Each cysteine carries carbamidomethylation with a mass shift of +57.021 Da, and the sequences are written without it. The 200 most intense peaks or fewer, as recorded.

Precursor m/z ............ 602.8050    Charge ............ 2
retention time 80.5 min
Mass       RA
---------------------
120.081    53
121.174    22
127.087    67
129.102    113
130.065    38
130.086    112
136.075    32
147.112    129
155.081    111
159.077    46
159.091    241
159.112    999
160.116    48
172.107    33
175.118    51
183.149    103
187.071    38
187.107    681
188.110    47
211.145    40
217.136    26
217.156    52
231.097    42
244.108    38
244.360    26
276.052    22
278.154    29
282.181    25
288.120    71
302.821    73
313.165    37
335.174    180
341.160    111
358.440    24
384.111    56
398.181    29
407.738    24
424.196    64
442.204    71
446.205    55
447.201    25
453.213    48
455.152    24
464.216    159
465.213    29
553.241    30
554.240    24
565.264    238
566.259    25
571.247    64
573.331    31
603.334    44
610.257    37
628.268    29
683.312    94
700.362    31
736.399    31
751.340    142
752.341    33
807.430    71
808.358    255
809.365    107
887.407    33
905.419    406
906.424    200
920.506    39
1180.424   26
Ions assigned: [(147.112, "y1+ +K"), (278.154, "y2+ +M"), (335.174, "y3+ +G"), (464.216, "y4+ +E"), (565.264, "y5+ +T"), (751.340, "y6+ +W"), (808.358, "y7+ +G"), (905.419, "y8+ +P"), (453.213, "y8++"), (187.107, "b2+ +SV"), (129.102, "y1-H2O+"), (130.086, "y1-NH3+"), (446.205, "y4-H2O+"), (887.407, "y8-H2O+"), (282.181, "b3-H2O+"), (159.112, "a2+"), (127.087, "PG-CO internal"), (155.081, "PG internal"), (159.077, "EG-CO internal"), (183.149, "IP-CO internal"), (187.071, "EG internal"), (211.145, "IP internal"), (231.097, "TE internal"), (244.108, "GW internal"), (288.120, "TEG internal"), (341.160, "PGW internal"), (571.247, "PGWTE internal"), (628.268, "PGWTEG internal"), (159.091, "imm W"), (160.116, "a2+ M+1"), (188.110, "b2+ M+1"), (752.341, "y6+ M+1"), (809.365, "y7+ M+1"), (906.424, "y8+ M+1")]
Likeliest peptide: SVIPGWTEGMK [99%]
PTMs: none
Theoretical neutral mass: 1203.5958 Da
Error: -0.3 ppm
Share of listed intensity explained: 80%
Backbone bonds with an ion: 9 of 10
Source protein: Peptidyl-prolyl cis-trans isomerase (fkpA, B4EYW5)
Observed mass: 1203.595 Da
Order taken from the database: S1-V2

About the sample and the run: Species in the dataset: Candida albicans and Proteus mirabilis HI4320. Conditions of this sample: strain: HI4320; medium: KBM cell culture medium; treatment: none (unconditioned medium); time: 5 h. Digestion enzyme: trypsin. Source instrument: Q Exactive HF.